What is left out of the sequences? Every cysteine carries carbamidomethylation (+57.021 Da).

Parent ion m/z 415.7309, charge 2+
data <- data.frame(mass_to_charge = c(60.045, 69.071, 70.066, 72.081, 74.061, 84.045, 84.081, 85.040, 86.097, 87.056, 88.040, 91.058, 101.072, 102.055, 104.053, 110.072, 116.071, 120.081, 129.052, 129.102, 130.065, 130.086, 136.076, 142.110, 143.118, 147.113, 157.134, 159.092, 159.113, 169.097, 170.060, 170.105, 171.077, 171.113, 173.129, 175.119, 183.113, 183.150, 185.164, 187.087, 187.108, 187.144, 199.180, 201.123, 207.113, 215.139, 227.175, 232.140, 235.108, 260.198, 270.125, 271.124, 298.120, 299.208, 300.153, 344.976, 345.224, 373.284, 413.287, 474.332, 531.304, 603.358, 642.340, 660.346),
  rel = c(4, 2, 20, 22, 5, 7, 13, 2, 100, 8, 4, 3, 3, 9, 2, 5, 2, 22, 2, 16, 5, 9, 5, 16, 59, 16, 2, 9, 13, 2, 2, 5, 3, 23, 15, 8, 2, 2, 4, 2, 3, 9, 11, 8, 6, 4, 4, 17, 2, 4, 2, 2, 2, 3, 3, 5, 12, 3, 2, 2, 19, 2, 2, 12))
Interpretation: GLEWLGR (0.70) / something else (0.30)
Annotated peaks: y1 175.12; y2 232.14; y3 345.22; y4 531.30; y5 660.35; b2 171.11; b3 300.15; y5-H2O 642.34; a2 143.12; immonium E-H2O 84.05; immonium L/I 86.10; immonium E 102.06; immonium W 159.09

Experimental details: Digestion of the proteins employed trypsin.